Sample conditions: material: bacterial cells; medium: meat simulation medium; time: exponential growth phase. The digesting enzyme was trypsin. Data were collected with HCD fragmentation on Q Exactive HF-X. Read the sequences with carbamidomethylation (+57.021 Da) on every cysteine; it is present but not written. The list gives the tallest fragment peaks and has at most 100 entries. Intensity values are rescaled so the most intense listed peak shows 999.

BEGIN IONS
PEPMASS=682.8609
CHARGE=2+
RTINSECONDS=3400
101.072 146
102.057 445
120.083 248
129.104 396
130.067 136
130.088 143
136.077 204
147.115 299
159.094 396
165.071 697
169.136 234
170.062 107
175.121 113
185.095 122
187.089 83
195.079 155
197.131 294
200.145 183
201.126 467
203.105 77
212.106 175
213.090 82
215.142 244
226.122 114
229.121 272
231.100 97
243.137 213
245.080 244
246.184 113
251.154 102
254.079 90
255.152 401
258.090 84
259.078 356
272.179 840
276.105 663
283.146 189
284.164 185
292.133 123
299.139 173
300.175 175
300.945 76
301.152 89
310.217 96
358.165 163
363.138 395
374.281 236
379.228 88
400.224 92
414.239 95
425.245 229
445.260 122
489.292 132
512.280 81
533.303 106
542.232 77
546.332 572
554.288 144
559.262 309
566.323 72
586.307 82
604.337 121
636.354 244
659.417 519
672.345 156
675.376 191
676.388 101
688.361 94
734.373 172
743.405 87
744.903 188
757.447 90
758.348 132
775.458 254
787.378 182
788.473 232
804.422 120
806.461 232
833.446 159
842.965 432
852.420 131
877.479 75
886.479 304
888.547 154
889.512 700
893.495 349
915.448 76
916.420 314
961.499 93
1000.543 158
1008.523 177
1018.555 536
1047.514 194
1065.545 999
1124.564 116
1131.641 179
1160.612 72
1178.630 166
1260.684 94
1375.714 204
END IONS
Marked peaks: 175.121 -> y_1 | 636.354 -> y_5 | 806.461 -> y_7 | 893.495 -> y_8 | 1008.523 -> y_9 | 1065.545 -> y_10 | 1178.630 -> y_11 | 300.175 -> b_2 | 559.262 -> b_5 | 1160.612 -> y_11-H2O | 542.232 -> b_5-NH3 | 272.179 -> a_2 | 120.083 -> imm. F | 159.094 -> imm. W
Interpretation: WLGN(+0.98)SGIFLNSR
Est. probability: 98%
Mods: deamidation on N4 | Elemental formula: C62H93N17O18 | Monoisotopic mass: 1363.6884 Da | Bond coverage: 7 of 11 | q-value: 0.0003 | Organism: Carnobacterium maltaromaticum | Measured neutral mass: 1363.707 Da